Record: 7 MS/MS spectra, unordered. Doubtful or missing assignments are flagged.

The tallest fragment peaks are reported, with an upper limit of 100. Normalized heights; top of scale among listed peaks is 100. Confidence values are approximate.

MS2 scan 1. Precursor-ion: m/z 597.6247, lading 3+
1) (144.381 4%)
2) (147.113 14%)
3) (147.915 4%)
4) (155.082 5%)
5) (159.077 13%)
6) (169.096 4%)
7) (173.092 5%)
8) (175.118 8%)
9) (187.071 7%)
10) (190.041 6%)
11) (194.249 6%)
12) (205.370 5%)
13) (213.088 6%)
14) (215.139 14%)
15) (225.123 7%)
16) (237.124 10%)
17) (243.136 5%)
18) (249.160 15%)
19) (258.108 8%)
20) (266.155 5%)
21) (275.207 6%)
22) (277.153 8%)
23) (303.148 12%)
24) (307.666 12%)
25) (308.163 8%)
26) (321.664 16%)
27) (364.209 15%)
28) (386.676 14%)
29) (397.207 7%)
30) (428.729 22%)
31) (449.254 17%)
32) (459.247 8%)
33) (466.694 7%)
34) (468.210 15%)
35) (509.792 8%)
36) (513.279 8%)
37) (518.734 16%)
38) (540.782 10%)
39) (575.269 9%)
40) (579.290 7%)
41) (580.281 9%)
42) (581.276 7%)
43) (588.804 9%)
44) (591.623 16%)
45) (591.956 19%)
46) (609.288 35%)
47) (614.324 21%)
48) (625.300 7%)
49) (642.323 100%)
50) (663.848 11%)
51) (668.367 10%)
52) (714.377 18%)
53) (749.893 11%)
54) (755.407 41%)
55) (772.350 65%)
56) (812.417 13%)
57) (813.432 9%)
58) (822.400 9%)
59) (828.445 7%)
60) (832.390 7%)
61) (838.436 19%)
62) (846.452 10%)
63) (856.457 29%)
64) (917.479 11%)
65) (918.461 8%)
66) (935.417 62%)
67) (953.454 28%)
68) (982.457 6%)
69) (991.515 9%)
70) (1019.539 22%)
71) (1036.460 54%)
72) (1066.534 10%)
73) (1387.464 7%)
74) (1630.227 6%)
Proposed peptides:
1. LRENELTYYC[Carbamidomethyl]C[Propionamide]KK (0.90)
Mass error: +1.8 ppm
Protein match: CD59 glycoprotein (CD59, P13987)
Order not fixed by the main ion series: L1-N4
Assignments:
- y1, 147.11
- int LT, 215.14
- int EL-H2O, 225.12
- int EL, 243.14
- y2, 275.21
- int C[Propionamide]K, 303.15
- b5 2+, 321.66
- y5 2+, 386.68
- b7 2+, 428.73
- y3, 449.25
- y6 2+, 468.21
- b4, 513.28
- y7 2+, 518.73
- y8 2+, 575.27
- p-H2O 3+, 591.62
- p-NH3 3+, 591.96
- y4, 609.29
- a5, 614.32
- b5-NH3, 625.30
- b5, 642.32
- b6, 755.41
- y5, 772.35
- b7-H2O, 838.44
- b7, 856.46
- y6, 935.42
- y7, 1036.46

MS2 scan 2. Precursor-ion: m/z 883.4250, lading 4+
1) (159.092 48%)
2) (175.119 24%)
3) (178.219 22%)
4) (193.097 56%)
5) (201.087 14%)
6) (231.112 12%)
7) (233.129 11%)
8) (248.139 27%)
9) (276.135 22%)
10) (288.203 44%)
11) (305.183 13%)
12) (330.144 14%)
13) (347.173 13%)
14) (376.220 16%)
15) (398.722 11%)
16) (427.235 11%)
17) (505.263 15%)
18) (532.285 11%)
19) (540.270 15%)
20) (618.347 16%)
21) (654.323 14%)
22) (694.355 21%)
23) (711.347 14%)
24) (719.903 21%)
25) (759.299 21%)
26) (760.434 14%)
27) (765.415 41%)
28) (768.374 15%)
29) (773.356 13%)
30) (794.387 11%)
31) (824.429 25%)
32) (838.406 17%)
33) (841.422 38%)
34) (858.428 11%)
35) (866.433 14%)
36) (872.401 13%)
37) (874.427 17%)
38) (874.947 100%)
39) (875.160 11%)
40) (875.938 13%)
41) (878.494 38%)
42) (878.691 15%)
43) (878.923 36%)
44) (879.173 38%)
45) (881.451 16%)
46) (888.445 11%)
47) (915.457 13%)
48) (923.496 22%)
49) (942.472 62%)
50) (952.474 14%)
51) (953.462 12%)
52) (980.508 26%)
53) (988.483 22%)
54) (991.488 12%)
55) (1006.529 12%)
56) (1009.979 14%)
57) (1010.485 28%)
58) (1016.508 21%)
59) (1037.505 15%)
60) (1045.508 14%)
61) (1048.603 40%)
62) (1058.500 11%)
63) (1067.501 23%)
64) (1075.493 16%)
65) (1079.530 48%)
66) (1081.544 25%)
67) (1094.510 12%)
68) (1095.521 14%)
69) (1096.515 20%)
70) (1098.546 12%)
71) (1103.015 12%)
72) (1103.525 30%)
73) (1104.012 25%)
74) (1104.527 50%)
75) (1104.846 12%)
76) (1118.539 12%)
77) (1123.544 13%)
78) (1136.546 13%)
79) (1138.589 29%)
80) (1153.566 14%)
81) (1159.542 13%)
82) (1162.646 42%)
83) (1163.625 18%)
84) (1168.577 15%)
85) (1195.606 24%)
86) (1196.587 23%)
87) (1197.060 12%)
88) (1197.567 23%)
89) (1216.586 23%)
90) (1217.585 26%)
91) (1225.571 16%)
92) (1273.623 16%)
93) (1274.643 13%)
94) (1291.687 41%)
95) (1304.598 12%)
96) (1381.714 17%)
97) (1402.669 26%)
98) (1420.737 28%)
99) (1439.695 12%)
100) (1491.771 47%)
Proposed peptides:
1. YPIEHGIITNWDDM[Oxidation]E[Carbamidomethyl]KIWHHTFYNELR (0.45)
2. YPIEHGIITNWDDM[Oxidation]EK[Carbamidomethyl]IWHHTFYNELR (0.10)
3. YPIEHGIITNWDD[Carbamidomethyl]M[Oxidation]EKIWHHTFYNELR (0.10)
Assignments under the best match:
- imm(W), 159.09
- y1, 175.12
- a2, 233.13
- y2, 288.20
- y8 2+, 540.27
- b11-NH3 2+, 654.32
- y5, 694.36
- b12-H2O 2+, 711.35
- y6, 841.42
- p-H2O 4+, 878.92
- p-NH3 4+, 879.17
- y13 2+, 915.46
- b8, 923.50
- y7, 942.47
- b9-H2O, 1006.53
- y8, 1079.53
- y16 2+, 1104.01
- b10, 1138.59
- y17 2+, 1197.06
- y17 2+ isotope, 1197.57
- y9, 1216.59
- b19-H2O 2+, 1217.59
- y19 2+, 1304.60
- y10, 1402.67
- b12, 1439.70

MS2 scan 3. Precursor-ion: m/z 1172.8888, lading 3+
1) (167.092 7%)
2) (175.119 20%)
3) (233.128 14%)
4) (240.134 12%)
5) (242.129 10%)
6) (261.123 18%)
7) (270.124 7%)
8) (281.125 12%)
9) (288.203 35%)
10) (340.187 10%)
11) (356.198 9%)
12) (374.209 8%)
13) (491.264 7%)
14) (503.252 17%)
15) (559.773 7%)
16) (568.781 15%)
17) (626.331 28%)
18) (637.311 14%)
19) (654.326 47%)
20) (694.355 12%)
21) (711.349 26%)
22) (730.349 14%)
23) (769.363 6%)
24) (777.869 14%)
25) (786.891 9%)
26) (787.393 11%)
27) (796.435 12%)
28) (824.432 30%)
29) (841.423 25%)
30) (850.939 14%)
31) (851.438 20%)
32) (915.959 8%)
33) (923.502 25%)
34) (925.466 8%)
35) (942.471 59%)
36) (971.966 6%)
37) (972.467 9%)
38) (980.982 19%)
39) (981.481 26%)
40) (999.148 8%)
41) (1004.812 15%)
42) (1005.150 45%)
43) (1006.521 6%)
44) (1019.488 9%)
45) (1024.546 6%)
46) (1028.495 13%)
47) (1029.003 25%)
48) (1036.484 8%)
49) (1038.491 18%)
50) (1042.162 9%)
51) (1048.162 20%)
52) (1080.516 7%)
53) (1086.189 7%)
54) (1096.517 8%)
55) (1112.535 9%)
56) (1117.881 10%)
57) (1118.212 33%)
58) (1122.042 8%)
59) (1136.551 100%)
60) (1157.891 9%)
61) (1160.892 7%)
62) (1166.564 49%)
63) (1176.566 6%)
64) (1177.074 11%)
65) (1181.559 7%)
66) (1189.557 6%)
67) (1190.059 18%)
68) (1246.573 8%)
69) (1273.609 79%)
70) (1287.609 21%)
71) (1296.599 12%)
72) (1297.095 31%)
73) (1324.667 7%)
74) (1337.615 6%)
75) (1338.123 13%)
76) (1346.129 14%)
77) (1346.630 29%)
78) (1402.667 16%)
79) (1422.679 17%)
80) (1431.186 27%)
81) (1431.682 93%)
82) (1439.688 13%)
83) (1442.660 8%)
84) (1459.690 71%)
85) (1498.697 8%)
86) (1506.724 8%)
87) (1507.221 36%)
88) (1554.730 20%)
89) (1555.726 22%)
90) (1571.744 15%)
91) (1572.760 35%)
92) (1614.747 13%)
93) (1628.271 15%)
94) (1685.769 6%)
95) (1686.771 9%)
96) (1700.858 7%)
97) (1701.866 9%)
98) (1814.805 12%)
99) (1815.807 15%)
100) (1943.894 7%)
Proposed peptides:
1. YPIEH[Oxidation]GIVTNWDDMEKIWHH[Carbamidomethyl]TFYNELR (0.90)
Mass error: +2.5 ppm
Order not fixed by the main ion series: Y1-P2, T9-D12, M14-E15, Y23-E25
Assignments:
- y1, 175.12
- a2, 233.13
- b2, 261.12
- y2, 288.20
- int PIE, 340.19
- b3-H2O, 356.20
- b3, 374.21
- b4, 503.25
- y8-H2O 2+, 559.77
- y8 2+, 568.78
- y9 2+, 637.31
- y5, 694.36
- y10 2+, 730.35
- y11 2+, 786.89
- y11 2+ isotope, 787.39
- y6, 841.42
- y12 2+, 850.94
- y12 2+ isotope, 851.44
- y7, 942.47
- y14-H2O 2+, 971.97
- y14-NH3 2+, 972.47
- y14 2+, 980.98
- y14 2+ isotope, 981.48
- y15 2+, 1038.49
- y25 3+, 1086.19
- y8, 1136.55
- y9, 1273.61
- y19 2+, 1296.60
- y19 2+ isotope, 1297.10
- y20-NH3 2+, 1337.62
- y20-NH3 2+ isotope, 1338.12
- y20 2+, 1346.13
- y20 2+ isotope, 1346.63
- y21 2+, 1402.67
- y22-NH3 2+, 1422.68
- y22 2+, 1431.19
- y10-NH3, 1442.66
- y10, 1459.69
- y23-H2O 2+, 1498.70
- y11, 1572.76
- y12, 1700.86
- y12 isotope, 1701.87

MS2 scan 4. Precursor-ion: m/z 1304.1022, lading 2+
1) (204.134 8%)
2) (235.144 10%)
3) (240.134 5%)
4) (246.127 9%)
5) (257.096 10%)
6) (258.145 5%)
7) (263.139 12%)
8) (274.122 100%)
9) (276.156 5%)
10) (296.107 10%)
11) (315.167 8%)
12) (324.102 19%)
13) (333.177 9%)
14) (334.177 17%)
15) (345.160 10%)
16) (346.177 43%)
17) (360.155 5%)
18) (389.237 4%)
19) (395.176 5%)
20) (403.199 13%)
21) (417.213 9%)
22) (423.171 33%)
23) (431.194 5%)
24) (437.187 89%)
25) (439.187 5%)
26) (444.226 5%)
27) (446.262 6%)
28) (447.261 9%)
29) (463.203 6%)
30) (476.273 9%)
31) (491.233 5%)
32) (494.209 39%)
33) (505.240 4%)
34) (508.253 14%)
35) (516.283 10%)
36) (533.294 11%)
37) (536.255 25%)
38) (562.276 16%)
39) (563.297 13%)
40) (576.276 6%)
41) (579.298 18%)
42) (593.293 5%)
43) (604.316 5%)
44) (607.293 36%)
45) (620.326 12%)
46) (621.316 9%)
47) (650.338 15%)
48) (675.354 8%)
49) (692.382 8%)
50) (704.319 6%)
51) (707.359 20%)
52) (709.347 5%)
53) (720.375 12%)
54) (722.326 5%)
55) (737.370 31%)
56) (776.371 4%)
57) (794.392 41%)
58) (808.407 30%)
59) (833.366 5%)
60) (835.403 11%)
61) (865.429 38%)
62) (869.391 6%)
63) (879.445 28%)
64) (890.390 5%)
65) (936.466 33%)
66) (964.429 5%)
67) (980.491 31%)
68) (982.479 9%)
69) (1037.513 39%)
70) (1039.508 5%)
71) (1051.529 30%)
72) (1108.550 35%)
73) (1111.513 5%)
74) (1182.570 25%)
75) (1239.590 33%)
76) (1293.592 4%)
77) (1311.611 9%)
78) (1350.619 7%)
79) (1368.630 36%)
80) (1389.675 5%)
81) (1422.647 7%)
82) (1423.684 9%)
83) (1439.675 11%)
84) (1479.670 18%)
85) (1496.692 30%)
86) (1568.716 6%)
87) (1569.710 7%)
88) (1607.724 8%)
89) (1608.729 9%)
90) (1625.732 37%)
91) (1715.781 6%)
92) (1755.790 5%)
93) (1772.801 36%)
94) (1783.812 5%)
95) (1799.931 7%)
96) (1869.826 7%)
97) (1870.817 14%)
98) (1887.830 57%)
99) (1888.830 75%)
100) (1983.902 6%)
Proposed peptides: no reliable match

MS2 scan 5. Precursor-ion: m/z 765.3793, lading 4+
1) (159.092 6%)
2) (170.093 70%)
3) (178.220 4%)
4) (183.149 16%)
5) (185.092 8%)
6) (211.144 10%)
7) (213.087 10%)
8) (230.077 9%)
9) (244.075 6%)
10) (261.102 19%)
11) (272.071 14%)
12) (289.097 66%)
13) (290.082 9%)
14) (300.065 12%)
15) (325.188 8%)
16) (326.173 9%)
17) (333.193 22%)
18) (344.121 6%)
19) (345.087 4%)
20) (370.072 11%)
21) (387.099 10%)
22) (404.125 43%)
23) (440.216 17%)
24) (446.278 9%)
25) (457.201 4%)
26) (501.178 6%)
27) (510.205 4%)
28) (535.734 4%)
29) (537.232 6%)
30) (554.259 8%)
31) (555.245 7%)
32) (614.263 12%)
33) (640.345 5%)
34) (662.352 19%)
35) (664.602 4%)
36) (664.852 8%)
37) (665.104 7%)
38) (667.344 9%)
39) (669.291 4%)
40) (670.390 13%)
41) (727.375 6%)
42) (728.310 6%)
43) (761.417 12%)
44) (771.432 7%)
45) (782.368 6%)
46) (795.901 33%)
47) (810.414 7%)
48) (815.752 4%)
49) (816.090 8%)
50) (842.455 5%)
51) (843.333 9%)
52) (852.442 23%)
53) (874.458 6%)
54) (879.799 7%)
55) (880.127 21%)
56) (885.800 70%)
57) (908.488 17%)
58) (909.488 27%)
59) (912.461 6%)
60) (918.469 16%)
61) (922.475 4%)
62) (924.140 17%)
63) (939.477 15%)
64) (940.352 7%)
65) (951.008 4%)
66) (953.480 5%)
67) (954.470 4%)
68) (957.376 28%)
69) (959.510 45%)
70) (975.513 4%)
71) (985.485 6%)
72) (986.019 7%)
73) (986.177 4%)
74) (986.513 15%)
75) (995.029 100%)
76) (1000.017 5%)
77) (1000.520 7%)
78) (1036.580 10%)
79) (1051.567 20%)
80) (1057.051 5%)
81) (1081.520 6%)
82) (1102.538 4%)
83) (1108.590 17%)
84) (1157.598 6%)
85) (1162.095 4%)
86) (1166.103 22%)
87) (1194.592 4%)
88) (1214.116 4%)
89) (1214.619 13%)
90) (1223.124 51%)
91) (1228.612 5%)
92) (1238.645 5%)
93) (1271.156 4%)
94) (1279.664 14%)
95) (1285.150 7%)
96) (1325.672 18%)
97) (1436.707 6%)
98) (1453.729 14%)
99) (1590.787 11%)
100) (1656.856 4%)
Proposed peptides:
1. [Carbamyl]-NMDPLNDNIATLLHQSSDKFVSELWK (0.55)
Assignments:
- imm(W), 159.09
- int PL-CO, 183.15
- int DP-CO, 185.09
- int PL, 211.14
- int DP, 213.09
- int ND, 230.08
- a2, 261.10
- b2-NH3, 272.07
- b2, 289.10
- int PLN, 325.19
- int DPL, 326.17
- y2, 333.19
- int NDN, 344.12
- b3-NH3, 387.10
- b3, 404.13
- int DPLN, 440.22
- y3, 446.28
- b4, 501.18
- int PLNDN, 554.26
- b5, 614.26
- y5, 662.35
- y23 4+, 664.60
- y23 4+ isotope, 664.85
- y23 4+ 2nd isotope, 665.10
- int PLNDNI, 667.34
- y12 2+, 727.38
- b6, 728.31
- y6, 761.42
- y13 2+, 795.90
- y21 3+, 815.75
- y21 3+ isotope, 816.09
- b7, 843.33
- y14 2+, 852.44
- y23 3+, 885.80
- y7, 908.49
- y24 3+, 924.14
- b8-NH3, 940.35
- b8, 957.38
- y16 2+, 959.51
- y17-H2O 2+, 986.02
- y17-NH3 2+, 986.51
- y17 2+, 995.03
- y8, 1036.58
- y18 2+, 1051.57
- y19 2+, 1108.59
- y20-NH3 2+, 1157.60
- y20 2+, 1166.10
- y21-H2O 2+, 1214.12
- y21-NH3 2+, 1214.62
- y21 2+, 1223.12
- y10, 1238.65
- y22-NH3 2+, 1271.16
- y22 2+, 1279.66
- y11, 1325.67
- y12-NH3, 1436.71
- y12, 1453.73
- y13, 1590.79

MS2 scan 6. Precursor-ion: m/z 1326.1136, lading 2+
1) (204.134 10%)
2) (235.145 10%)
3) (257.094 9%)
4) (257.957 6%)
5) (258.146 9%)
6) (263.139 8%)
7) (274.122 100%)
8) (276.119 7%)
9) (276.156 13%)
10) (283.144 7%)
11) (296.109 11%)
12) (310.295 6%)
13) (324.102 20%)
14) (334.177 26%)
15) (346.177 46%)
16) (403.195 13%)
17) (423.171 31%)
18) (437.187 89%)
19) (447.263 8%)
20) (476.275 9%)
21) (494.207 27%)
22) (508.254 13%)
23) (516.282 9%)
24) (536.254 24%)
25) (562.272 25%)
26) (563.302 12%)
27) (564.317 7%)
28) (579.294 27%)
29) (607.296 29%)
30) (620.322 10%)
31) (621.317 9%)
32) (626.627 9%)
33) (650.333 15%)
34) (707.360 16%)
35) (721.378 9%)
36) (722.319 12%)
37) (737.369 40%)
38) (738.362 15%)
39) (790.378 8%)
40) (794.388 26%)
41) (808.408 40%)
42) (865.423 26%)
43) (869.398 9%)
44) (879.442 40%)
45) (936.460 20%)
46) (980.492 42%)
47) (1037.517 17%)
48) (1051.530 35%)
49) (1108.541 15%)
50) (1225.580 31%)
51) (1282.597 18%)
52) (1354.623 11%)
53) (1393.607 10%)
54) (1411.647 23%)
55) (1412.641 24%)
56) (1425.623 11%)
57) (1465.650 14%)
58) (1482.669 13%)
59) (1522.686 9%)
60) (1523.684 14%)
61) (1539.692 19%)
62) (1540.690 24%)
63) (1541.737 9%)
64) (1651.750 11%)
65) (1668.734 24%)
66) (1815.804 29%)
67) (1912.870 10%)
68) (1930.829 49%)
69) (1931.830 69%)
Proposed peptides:
1. LC[Carbamidomethyl]YVALDFEQE[Carbamidomethyl]M[Oxidation]ATVASSSSLEK (0.70)
Assignments:
- y2-H2O, 258.15
- b2, 274.12
- y2, 276.16
- int YVA, 334.18
- int C[Carbamidomethyl]YV, 423.17
- b3, 437.19
- int YVAL, 447.26
- y4, 476.28
- int C[Carbamidomethyl]YVA, 494.21
- b4, 536.25
- y5, 563.30
- a5, 579.29
- b5, 607.30
- y6, 650.33
- y7, 737.37
- y8-H2O, 790.38
- y8, 808.41
- y13, 1412.64
- b11, 1425.62
- y14-H2O, 1522.69
- y14-NH3, 1523.68
- y14, 1540.69
- y15-H2O, 1651.75
- y17, 1931.83

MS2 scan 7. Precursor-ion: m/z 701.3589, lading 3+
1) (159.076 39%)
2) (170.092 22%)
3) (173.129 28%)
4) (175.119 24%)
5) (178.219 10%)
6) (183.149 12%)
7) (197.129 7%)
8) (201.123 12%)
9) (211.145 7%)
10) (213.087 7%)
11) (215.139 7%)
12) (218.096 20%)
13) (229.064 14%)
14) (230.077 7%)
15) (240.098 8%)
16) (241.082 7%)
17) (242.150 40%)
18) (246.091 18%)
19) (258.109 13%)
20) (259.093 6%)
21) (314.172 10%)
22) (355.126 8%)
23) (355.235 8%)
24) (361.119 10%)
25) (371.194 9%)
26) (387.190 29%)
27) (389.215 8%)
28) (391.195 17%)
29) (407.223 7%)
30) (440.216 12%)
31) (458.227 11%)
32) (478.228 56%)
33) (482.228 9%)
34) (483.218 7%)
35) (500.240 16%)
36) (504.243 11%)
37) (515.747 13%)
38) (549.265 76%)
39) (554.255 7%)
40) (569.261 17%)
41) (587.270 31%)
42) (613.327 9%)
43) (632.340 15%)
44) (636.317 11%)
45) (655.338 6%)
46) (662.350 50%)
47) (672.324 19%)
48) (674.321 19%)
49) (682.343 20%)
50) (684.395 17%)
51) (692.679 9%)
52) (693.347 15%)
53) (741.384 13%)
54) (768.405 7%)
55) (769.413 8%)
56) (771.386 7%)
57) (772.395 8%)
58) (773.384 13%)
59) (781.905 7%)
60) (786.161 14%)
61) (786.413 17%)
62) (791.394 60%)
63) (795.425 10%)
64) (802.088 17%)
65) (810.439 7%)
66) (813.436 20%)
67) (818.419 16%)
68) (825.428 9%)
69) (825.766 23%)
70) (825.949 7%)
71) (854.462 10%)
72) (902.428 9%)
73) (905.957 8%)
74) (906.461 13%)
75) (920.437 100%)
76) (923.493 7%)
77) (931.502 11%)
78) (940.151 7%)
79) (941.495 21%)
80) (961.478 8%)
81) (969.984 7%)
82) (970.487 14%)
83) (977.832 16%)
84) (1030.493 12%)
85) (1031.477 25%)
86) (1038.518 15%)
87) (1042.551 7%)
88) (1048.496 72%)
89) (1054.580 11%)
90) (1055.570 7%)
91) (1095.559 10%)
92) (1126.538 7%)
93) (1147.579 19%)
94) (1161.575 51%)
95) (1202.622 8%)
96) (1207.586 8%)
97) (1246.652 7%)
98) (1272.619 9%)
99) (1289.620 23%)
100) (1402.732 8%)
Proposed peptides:
1. SLE[Carbamidomethyl]AEILQLQEELASSER (0.75)
Assignments:
- int AS, 159.08
- a2, 173.13
- y1, 175.12
- b2, 201.12
- int E[Carbamidomethyl]A-H2O, 240.10
- int EE-H2O, 241.08
- int LQ, 242.15
- int E[Carbamidomethyl]A, 258.11
- int EE, 259.09
- int AEI, 314.17
- int ILQ, 355.24
- int LE[Carbamidomethyl]A, 371.19
- b3, 387.19
- y3, 391.20
- b4-H2O, 440.22
- b4, 458.23
- y4, 478.23
- int LE[Carbamidomethyl]AE, 500.24
- y9-H2O 2+, 515.75
- y5, 549.27
- b5-H2O, 569.26
- b5, 587.27
- y11-H2O 2+, 636.32
- y6, 662.35
- b6-H2O, 682.34
- y12-NH3 2+, 693.35
- y7-H2O, 773.38
- y7, 791.39
- b7-H2O, 795.43
- b7, 813.44
- y8-H2O, 902.43
- y8, 920.44
- b8-H2O, 923.49
- b8, 941.50
- y9-H2O, 1030.49
- y9-NH3, 1031.48
- y9, 1048.50
- b9, 1054.58
- y10, 1161.58
- y11-NH3, 1272.62
- y12, 1402.73

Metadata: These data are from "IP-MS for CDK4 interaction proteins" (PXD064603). Organism(s): Homo sapiens. The sample: strain: HEK-293T; material: cells; genotype: Flag empty vector; treatment: anti-Flag immunoprecipitation; time: 48 h after transfection; extract: Flag M2-agarose pull-down, SDS-PAGE. Protease for the digest: trypsin. The peptide ions were fragmented by HCD; the mass spectrometer was Orbitrap Fusion Lumos.